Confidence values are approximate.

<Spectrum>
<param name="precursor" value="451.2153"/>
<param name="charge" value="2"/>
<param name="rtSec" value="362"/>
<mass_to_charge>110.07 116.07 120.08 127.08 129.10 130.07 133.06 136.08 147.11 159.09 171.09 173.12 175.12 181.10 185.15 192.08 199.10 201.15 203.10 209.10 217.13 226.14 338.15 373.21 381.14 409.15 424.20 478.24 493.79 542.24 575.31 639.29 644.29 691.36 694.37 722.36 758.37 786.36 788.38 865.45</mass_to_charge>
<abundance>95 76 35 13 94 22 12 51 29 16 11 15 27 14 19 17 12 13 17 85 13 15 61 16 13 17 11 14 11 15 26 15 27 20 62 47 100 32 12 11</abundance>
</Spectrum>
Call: HKEM(+15.99)PFP [35%]
Measured neutral mass: 900.416 Da
Marked peaks: immonium H (110.07) | y1 (116.07) | immonium F (120.08) | b4-64 (478.24) | b4 (542.24) | b5 (639.29) | b6-64 (722.36) | a6 (758.37) | b6 (786.36)

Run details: The protein sample was treated with trypsin for digestion.